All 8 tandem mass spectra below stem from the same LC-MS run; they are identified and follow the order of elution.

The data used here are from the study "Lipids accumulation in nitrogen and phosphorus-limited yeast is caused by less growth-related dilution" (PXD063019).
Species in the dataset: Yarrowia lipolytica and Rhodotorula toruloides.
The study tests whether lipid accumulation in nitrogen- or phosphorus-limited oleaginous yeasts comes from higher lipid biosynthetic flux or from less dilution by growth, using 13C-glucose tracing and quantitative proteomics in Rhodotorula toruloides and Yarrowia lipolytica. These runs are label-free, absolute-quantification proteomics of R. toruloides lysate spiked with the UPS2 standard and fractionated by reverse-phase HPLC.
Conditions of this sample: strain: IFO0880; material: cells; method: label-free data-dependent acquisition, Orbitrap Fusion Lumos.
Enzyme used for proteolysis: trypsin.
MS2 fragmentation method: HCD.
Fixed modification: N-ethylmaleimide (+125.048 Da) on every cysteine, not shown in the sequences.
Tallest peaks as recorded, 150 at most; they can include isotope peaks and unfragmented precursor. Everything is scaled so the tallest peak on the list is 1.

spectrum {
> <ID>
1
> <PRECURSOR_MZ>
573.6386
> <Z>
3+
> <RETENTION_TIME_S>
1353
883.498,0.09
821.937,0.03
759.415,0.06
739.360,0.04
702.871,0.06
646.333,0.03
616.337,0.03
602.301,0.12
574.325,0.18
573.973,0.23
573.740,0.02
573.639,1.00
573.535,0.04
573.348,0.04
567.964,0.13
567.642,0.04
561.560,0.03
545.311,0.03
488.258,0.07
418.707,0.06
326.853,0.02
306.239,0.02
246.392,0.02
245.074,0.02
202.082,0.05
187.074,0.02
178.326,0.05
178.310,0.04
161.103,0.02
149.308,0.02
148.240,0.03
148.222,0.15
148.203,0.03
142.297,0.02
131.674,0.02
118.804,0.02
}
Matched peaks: 488.26: y4 | 602.30: y5 +N | 739.36: y6 +H | 418.71: y7++ +P | 646.33: y11++ | 702.87: y12++ +L | 759.42: y13++ +L | 202.08: b2 +SN | 883.50: b8 | 616.34: b11++ +PHN | 567.64: precursor-H2O+++ | 567.96: precursor-NH3+++ | 573.64: precursor+++ | 573.97: precursor+++ 13C
Call: SNLLRPTTPHNGQQR
P(correct): 0.99
Next best: nothing close

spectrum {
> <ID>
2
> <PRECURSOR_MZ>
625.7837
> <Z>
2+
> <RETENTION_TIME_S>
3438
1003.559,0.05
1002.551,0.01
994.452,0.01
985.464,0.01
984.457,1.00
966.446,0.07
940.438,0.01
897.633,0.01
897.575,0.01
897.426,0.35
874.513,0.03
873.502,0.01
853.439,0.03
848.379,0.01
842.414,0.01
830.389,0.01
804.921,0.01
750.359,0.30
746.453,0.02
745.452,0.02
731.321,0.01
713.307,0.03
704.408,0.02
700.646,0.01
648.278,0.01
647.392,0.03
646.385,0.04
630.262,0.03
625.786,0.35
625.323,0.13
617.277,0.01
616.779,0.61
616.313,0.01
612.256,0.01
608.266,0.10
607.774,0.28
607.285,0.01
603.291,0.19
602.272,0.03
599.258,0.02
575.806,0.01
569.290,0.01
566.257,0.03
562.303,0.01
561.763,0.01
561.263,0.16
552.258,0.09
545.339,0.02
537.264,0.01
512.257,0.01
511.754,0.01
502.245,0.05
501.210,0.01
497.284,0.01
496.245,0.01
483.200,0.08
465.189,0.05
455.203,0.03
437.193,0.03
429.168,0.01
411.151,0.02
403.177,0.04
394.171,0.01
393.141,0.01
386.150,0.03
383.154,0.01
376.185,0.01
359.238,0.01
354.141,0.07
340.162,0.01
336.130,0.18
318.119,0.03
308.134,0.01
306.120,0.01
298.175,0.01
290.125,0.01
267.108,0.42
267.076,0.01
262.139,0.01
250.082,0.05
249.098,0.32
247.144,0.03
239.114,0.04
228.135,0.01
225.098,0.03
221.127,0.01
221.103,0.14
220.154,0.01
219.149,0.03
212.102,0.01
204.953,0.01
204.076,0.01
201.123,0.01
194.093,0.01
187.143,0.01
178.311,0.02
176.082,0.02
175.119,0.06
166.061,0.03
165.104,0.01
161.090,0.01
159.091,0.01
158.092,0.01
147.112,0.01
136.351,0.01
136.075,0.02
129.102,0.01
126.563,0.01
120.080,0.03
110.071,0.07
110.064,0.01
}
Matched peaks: 175.12: y1 +R | 403.18: y2 +C | 502.25: y3 +V | 603.29: y4 +T | 750.36: y5 +F | 897.43: y6 +F | 984.46: y7 +S | 561.26: y8++ +H | 267.11: b2 +EH | 354.14: b3 +S | 501.21: b4 +F | 648.28: b5 +F | 158.09: y1-NH3 | 386.15: y2-NH3 | 966.45: y7-H2O | 552.26: y8-H2O++ | 249.10: b2-H2O | 336.13: b3-H2O | 483.20: b4-H2O | 630.26: b5-H2O | 731.32: b6-H2O | 830.39: b7-H2O | 239.11: a2 | 616.78: precursor-H2O++ | 625.79: precursor++ | 201.12: TV internal | 225.10: HS internal | 110.07: Imm-H | 120.08: Imm-F | 561.76: y8++ 13C | 617.28: precursor-H2O++ 13C | 985.46: y7 13C
Call: EHSFFTVCR
P(correct): 0.99
Next best: nothing close

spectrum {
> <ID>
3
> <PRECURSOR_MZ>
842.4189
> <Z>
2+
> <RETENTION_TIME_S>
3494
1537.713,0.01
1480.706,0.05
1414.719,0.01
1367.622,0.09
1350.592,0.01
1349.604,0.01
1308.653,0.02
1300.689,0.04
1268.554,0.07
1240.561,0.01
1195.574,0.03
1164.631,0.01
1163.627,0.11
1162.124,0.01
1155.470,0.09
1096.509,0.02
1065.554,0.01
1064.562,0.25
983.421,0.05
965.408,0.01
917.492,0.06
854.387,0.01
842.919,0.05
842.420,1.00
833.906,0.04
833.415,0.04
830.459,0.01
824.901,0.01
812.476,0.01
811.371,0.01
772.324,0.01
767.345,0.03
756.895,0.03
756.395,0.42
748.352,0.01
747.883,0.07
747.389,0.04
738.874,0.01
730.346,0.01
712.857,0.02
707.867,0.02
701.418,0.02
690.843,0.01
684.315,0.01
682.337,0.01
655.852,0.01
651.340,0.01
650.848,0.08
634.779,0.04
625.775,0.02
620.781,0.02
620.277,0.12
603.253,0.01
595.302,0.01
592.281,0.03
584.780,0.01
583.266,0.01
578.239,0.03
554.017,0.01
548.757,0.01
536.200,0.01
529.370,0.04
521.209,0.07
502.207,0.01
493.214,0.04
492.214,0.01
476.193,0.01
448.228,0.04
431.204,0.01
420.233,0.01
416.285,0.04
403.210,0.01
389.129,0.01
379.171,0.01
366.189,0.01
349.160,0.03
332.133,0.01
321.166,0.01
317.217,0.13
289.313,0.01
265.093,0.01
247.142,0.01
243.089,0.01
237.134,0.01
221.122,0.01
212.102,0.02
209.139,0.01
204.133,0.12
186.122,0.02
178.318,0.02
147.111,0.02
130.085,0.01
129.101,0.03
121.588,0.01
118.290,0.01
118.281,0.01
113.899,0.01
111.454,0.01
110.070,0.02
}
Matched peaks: 147.11: y1 +K | 204.13: y2 +G | 317.22: y3 +L | 416.29: y4 +V | 529.37: y5 +I | 701.42: y7 +GD | 830.46: y8 +E | 917.49: y9 +S | 1064.56: y10 +F | 1163.63: y11 +V | 1300.69: y12 +H | 650.85: y12++ | 1414.72: y13 +N | 707.87: y13++ | 756.40: y14++ +P | 521.21: b5 | 620.28: b6 +V | 767.35: b7 +F | 854.39: b8 +S | 983.42: b9 +E | 492.21: b9++ | 1155.47: b11 +GD | 578.24: b11++ | 1268.55: b12 +I | 634.78: b12++ | 1367.62: b13 +V | 684.32: b13++ | 1480.71: b14 +L | 1537.71: b15 +G | 129.10: y1-H2O | 130.09: y1-NH3 | 186.12: y2-H2O | 747.39: y14-H2O++ | 747.88: y14-NH3++ | 603.25: b6-NH3 | 965.41: b9-H2O | 625.78: b12-H2O++ | 1349.60: b13-H2O | 1350.59: b13-NH3 | 493.21: a5 | 592.28: a6 | 1240.56: a12 | 833.42: precursor-H2O++ | 833.91: precursor-NH3++ | 842.42: precursor++ | 209.14: HV-CO internal | 212.10: PN internal | 237.13: HV internal | 247.14: VF internal | 349.16: PNH internal | 389.13: SEGD internal | 448.23: PNHV internal | 595.30: PNHVF internal | 110.07: Imm-H | 756.90: y14++ 13C | 842.92: precursor++ 13C | 1164.63: y11 13C
Call: GDPNHVFSEGDIVLGK
P(correct): 0.99
Next best: nothing close

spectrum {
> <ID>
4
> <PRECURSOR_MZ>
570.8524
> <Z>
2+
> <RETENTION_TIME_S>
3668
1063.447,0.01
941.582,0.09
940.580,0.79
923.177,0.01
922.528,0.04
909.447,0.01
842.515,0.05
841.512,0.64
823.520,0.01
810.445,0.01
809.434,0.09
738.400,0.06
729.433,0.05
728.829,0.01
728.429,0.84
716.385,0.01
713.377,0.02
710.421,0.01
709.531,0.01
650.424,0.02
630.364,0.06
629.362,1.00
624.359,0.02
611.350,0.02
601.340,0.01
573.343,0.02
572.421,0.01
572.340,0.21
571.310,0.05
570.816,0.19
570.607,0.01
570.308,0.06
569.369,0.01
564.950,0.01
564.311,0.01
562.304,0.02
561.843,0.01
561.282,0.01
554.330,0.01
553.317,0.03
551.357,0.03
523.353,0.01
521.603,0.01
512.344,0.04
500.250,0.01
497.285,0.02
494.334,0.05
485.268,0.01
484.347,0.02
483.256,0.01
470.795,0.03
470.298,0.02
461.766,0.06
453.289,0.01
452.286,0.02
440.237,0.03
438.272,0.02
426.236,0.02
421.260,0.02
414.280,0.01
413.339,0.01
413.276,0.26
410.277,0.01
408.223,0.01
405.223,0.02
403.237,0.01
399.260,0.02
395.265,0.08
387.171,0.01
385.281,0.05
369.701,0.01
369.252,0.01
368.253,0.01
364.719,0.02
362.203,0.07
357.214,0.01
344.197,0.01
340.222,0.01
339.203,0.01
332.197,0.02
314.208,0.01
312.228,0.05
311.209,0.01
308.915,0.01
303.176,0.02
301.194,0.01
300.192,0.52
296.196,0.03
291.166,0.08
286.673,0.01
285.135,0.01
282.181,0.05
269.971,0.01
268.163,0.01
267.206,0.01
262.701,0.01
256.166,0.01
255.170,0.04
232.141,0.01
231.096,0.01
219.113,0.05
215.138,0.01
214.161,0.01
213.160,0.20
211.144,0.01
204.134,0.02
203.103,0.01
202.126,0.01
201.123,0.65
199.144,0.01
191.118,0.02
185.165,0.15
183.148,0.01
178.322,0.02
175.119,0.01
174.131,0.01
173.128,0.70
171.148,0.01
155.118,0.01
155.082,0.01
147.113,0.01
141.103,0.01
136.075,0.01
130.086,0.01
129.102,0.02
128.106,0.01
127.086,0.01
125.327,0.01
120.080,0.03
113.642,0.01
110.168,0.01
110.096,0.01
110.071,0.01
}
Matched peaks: 147.11: y1 +K | 204.13: y2 +G | 291.17: y3 +S | 362.20: y4 +A | 286.67: y6++ +PL | 629.36: y7 +G | 728.43: y8 +V | 364.72: y8++ | 841.51: y9 +L | 421.26: y9++ | 940.58: y10 +V | 470.80: y10++ | 201.12: b2 +TV | 300.19: b3 +V | 413.28: b4 +L | 512.34: b5 +V | 129.10: y1-H2O | 130.09: y1-NH3 | 344.20: y4-H2O | 554.33: y6-H2O | 611.35: y7-H2O | 710.42: y8-H2O | 282.18: b3-H2O | 395.27: b4-H2O | 494.33: b5-H2O | 551.36: b6-H2O | 173.13: a2 | 385.28: a4 | 484.35: a5 | 561.84: precursor-H2O++ | 127.09: GP-CO internal | 155.08: GP internal | 171.15: VV-CO internal | 183.15: PL-CO internal | 185.17: VL-CO internal | 199.14: VV internal | 211.14: PL internal | 213.16: VL internal | 312.23: VVL internal | 339.20: GPLA internal | 369.25: VLVG internal | 426.24: PLASG internal | 174.13: a2 13C | 202.13: b2 13C | 214.16: VL internal 13C | 301.19: b3 13C | 414.28: b4 13C | 630.36: y7 13C | 729.43: y8 13C | 842.52: y9 13C | 941.58: y10 13C
Call: TVVLVGPLASGK
P(correct): 0.99
Next best: nothing close

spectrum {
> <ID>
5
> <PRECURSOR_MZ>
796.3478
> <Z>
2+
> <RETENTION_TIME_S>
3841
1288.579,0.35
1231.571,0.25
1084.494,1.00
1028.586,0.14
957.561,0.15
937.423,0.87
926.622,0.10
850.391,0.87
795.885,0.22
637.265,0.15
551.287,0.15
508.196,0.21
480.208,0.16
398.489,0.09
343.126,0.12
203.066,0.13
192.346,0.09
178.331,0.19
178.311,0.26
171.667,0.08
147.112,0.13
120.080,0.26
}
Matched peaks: 147.11: y1 +K | 551.29: y5 | 850.39: y8 +PSD | 937.42: y9 +S | 1084.49: y10 +F | 1231.57: y11 +F | 1288.58: y12 +G | 203.07: b2 +SD | 508.20: b5 +TGF | 343.13: b4-H2O | 637.27: b6-H2O | 480.21: a5 | 120.08: Imm-F
Call: SDTGFFSPSDAAFDK
P(correct): 0.99
Next best: nothing close

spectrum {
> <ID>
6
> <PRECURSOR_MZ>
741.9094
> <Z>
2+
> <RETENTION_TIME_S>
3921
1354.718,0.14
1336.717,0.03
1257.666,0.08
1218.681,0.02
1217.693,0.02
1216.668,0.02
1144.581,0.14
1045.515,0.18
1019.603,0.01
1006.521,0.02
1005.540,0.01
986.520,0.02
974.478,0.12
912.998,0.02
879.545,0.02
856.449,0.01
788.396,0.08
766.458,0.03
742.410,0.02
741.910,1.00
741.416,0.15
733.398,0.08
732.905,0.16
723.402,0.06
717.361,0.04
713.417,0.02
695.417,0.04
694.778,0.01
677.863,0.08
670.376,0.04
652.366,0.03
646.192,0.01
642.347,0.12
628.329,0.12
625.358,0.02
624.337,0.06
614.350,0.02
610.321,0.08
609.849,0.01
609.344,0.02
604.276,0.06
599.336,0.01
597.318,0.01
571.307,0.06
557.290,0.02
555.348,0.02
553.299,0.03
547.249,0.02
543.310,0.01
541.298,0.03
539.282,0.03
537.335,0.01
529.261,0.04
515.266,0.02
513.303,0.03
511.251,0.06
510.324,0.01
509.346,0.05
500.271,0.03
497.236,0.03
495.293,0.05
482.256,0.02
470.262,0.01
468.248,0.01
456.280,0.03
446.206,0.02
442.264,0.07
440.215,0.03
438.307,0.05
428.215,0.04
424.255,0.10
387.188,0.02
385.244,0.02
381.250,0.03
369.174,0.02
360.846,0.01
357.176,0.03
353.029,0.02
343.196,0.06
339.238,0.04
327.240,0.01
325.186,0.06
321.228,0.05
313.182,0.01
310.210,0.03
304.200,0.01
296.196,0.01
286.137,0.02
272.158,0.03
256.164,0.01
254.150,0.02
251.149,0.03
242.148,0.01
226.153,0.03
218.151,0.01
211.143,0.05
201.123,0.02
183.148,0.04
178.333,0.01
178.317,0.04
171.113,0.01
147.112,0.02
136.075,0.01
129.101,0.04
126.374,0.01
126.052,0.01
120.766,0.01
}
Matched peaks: 147.11: y1 +K | 218.15: y2 +A | 446.21: y3 +C | 547.25: y4 +T | 604.28: y5 +G | 717.36: y6 +I | 788.40: y7 +A | 974.48: y8 +W | 1045.52: y9 +A | 1144.58: y10 +V | 1257.67: y11 +I | 1354.72: y12 +P | 677.86: y12++ | 226.15: b2 +KP | 339.24: b3 +I | 438.31: b4 +V | 509.35: b5 +A | 695.42: b6 +W | 766.46: b7 +A | 879.55: b8 +I | 1336.72: b12 | 129.10: y1-H2O | 201.12: y2-NH3 | 321.23: b3-H2O | 1019.60: b10-H2O | 624.34: b11-H2O++ | 732.91: precursor-H2O++ | 733.40: precursor-NH3++ | 741.91: precursor++ | 171.11: VA internal | 183.15: PI-CO internal | 211.14: PI internal | 242.15: AIG internal | 254.15: IGT-H2O internal | 272.16: IGT internal | 310.21: PIV internal | 343.20: AIGT internal | 381.25: PIVA internal | 742.41: precursor++ 13C
Call: KPIVAWAIGTCAK
P(correct): 0.99
Next best: nothing close

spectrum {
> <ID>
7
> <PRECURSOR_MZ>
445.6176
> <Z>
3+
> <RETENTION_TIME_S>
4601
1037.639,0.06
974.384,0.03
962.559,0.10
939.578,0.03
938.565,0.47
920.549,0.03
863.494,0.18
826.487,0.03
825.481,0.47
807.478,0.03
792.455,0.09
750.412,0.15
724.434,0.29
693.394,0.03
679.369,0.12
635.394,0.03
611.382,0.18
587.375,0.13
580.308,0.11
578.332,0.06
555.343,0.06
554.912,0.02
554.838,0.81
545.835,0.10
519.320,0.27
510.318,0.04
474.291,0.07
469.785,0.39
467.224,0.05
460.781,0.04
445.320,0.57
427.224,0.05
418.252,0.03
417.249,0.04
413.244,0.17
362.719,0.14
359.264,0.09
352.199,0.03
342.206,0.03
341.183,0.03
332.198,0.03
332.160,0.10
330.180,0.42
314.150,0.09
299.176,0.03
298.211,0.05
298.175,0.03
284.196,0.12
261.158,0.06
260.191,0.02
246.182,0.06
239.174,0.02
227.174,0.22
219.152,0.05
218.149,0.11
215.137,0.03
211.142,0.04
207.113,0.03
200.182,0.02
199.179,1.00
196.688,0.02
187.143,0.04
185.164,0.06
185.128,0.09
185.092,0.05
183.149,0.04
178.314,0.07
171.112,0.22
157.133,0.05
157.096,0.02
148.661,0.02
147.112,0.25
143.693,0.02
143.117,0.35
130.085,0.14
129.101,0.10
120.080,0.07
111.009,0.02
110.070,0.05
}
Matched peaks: 147.11: y1 +K | 246.18: y2 +V | 359.26: y3 +L | 474.29: y4 +D | 587.38: y5 +L | 724.43: y6 +H | 362.72: y6++ | 825.48: y7 +T | 413.24: y7++ | 938.57: y8 +L | 469.79: y8++ | 1037.64: y9 +V | 519.32: y9++ | 554.84: y10++ +A | 611.38: y11++ +I | 227.17: b2 +LI | 298.21: b3 +A | 129.10: y1-H2O | 130.09: y1-NH3 | 920.55: y8-H2O | 460.78: y8-H2O++ | 510.32: y9-H2O++ | 545.84: y10-H2O++ | 199.18: a2 | 143.12: AV-CO internal | 157.13: IA-CO internal | 171.11: AV internal | 185.13: IA internal | 187.14: LT-CO internal | 215.14: LT internal | 284.20: IAV internal | 352.20: LTH internal | 467.22: THLD internal | 110.07: Imm-H | 200.18: a2 13C | 555.34: y10++ 13C | 826.49: y7 13C
Call: LIAVLTHLDLVK
P(correct): 0.99
Next best: nothing close

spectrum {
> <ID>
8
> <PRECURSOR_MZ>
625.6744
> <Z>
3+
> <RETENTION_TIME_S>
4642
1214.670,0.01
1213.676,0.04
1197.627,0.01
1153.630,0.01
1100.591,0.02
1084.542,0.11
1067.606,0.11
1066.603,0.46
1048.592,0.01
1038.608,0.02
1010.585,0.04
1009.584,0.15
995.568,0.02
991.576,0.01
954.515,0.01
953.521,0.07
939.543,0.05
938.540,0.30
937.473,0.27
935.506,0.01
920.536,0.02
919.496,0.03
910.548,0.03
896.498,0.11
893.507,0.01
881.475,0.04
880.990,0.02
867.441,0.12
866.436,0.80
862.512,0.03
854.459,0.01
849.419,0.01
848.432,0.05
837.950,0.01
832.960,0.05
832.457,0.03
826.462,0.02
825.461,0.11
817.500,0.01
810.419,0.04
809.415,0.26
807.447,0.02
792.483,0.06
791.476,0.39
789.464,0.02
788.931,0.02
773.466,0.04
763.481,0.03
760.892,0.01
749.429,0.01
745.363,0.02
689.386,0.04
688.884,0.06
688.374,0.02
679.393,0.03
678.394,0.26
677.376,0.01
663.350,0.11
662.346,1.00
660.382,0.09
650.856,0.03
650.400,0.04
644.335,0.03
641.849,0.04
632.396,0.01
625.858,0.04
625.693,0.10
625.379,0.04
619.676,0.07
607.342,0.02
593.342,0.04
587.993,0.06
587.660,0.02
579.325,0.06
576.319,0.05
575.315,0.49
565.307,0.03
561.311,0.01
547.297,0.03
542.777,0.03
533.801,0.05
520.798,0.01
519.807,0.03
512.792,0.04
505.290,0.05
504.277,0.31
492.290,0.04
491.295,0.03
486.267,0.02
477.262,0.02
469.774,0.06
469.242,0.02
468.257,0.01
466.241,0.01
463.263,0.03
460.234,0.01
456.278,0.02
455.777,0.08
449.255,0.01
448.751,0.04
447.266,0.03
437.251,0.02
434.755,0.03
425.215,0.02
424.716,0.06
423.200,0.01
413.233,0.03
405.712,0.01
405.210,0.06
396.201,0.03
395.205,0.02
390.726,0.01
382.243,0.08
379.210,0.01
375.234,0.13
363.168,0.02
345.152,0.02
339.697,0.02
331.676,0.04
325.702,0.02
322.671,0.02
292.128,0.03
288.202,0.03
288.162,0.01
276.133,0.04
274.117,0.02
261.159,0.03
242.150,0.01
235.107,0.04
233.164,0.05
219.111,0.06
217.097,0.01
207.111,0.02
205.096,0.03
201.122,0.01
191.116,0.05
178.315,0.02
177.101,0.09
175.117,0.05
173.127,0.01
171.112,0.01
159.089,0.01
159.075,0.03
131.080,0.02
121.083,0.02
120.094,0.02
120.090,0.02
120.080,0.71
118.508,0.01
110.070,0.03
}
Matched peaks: 175.12: y1 +R | 288.20: y2 +L | 375.23: y3 +S | 504.28: y4 +E | 575.32: y5 +A | 288.16: y5++ | 662.35: y6 +S | 331.68: y6++ | 809.42: y7 +F | 405.21: y7++ | 866.44: y8 +G | 937.47: y9 +A | 469.24: y9++ | 1084.54: y10 +F | 542.78: y10++ | 1197.63: y11 +I | 760.89: y14++ +HSV | 881.48: y17++ +GAI | 171.11: b2 +LG | 242.15: b3 +A | 492.29: b5 +IH | 579.33: b6 +S | 678.39: b7 +V | 339.70: b7++ | 791.48: b8 +I | 938.54: b9 +F | 469.77: b9++ | 1009.58: b10 +A | 505.29: b10++ | 1066.60: b11 +G | 533.80: b11++ | 1213.68: b12 +F | 607.34: b12++ | 650.86: b13++ +S | 486.27: y4-H2O | 644.34: y6-H2O | 322.67: y6-H2O++ | 396.20: y7-H2O++ | 848.43: y8-H2O | 849.42: y8-NH3 | 424.72: y8-H2O++ | 460.23: y9-H2O++ | 561.31: b6-H2O | 660.38: b7-H2O | 773.47: b8-H2O | 920.54: b9-H2O | 991.58: b10-H2O | 1048.59: b11-H2O | 641.85: b13-H2O++ | 677.38: b14-H2O++ | 650.40: a7 | 763.48: a8 | 910.55: a9 | 1038.61: a11 | 619.68: precursor-H2O+++ | 131.08: SA-CO internal | 159.08: SA internal | 173.13: SL-CO internal | 177.10: GF-CO internal | 191.12: FA-CO internal | 201.12: SL internal | 205.10: GF internal | 207.11: FS-CO internal | 217.10: FS-H2O internal | 219.11: FA internal | 233.16: IF-CO internal | 235.11: FS internal | 261.16: IF internal | 274.12: GFS-H2O internal | 276.13: FAG internal | 292.13: GFS internal | 363.17: AGFS internal | 379.21: GAIH internal | 423.20: FAGF internal | 437.25: IHSV internal | 110.07: Imm-H | 120.08: Imm-F | 121.08: Imm-F 13C | 405.71: y7++ 13C | 425.22: y8-H2O++ 13C | 576.32: y5 13C | 663.35: y6 13C | 679.39: b7 13C | 792.48: b8 13C | 810.42: y7 13C | 867.44: y8 13C | 939.54: b9 13C | 1010.59: b10 13C | 1067.61: b11 13C | 1214.67: b12 13C
Call: LGAIHSVIFAGFSAESLR
P(correct): 0.99
Next best: nothing close